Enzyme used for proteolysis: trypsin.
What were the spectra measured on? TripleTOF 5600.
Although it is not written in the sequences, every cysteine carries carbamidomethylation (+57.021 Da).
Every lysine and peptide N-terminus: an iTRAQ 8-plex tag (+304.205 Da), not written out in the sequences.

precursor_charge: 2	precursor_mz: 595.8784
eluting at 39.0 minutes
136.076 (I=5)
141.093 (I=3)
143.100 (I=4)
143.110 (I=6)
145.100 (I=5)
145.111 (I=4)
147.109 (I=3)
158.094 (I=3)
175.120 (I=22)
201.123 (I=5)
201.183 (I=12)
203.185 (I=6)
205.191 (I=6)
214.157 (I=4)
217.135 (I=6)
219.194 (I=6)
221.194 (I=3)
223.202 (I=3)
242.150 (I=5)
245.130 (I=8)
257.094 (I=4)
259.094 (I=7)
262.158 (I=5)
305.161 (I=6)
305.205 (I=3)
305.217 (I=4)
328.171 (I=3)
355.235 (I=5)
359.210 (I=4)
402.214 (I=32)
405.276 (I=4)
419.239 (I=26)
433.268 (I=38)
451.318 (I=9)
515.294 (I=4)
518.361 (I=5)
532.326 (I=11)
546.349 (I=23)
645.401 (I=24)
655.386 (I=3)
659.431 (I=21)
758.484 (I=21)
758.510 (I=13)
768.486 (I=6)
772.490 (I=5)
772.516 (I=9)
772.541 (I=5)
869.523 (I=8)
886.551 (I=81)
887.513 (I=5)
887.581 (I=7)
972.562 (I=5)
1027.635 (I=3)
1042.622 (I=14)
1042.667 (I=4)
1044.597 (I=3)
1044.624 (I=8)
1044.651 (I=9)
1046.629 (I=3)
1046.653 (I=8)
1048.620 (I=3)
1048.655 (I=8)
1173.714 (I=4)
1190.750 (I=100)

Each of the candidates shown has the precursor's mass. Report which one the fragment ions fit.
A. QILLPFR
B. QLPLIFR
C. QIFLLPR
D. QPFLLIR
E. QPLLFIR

Best fit: A
b and y ions matched: 9 for A, 5 for B, 5 for C, 3 for D and 3 for E.

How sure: 98%
Fragment matches: {"y1-NH3": 158.09, "y1": 175.12, "y2-NH3": 305.16, "y3-NH3": 402.21, "a1": 405.28, "y3": 419.24, "b1": 433.27, "y4-NH3": 515.29, "a2": 518.36, "y4": 532.33, "b2": 546.35, "y5": 645.40, "b3": 659.43, "y6": 758.48, "b4": 772.52, "precursor": 1190.75}